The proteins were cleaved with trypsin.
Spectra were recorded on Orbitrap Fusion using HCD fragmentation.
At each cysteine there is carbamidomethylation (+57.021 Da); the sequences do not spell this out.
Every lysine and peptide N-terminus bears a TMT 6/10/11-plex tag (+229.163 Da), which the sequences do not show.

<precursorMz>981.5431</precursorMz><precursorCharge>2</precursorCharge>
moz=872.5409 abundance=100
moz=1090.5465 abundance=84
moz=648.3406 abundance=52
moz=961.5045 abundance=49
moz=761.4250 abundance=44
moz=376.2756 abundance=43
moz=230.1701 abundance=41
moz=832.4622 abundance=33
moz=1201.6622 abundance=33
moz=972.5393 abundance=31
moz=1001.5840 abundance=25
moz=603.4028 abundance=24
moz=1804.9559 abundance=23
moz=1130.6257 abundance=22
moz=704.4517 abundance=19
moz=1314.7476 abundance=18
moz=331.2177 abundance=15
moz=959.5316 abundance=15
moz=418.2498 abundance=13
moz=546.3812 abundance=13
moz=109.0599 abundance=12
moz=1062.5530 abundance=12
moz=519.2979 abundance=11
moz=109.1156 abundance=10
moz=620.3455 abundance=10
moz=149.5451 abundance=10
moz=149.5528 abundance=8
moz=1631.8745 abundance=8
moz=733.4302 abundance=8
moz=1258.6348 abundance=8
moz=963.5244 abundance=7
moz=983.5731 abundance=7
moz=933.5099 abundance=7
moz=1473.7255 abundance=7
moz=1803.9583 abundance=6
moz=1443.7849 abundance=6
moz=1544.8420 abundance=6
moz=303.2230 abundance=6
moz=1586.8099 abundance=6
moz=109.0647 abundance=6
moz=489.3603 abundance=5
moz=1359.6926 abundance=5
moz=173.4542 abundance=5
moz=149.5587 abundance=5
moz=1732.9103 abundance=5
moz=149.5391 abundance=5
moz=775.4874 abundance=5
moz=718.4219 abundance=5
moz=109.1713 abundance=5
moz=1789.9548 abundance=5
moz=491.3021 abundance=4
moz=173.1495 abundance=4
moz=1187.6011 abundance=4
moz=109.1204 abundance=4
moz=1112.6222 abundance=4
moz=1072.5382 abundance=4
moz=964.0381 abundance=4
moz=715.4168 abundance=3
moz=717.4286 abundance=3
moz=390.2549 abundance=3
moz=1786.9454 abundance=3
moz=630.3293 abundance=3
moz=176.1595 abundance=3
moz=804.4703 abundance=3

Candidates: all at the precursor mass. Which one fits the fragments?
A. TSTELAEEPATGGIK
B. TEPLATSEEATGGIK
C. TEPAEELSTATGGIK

A.

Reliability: almost certain, 99%
Labelled peaks: 872.5409 is y7, 1090.5465 is b8, 648.3406 is b4, 961.5045 is b7, 761.4250 is b5, 376.2756 is y1, 230.1701 is tag ion, 832.4622 is b6, 1201.6622 is y10, 972.5393 is prec-H2O(2+), 1001.5840 is y8, 603.4028 is y4, 1130.6257 is y9, 704.4517 is y5, 1314.7476 is y11, 331.2177 is b1, 418.2498 is b2, 546.3812 is y3, 1062.5530 is a8, 519.2979 is b3, 620.3455 is a4, 1631.8745 is y14, 733.4302 is a5, 1258.6348 is b10, 983.5731 is y8-H2O, 933.5099 is a7, 1473.7255 is b13, 1443.7849 is y12, 1544.8420 is y13, 303.2230 is a1, 1586.8099 is b14, 489.3603 is y2, 1359.6926 is b11, 775.4874 is y6, 491.3021 is a3, 1187.6011 is b9, 1112.6222 is y9-H2O, 1072.5382 is b8-H2O, 390.2549 is a2, 630.3293 is b4-H2O, 804.4703 is a6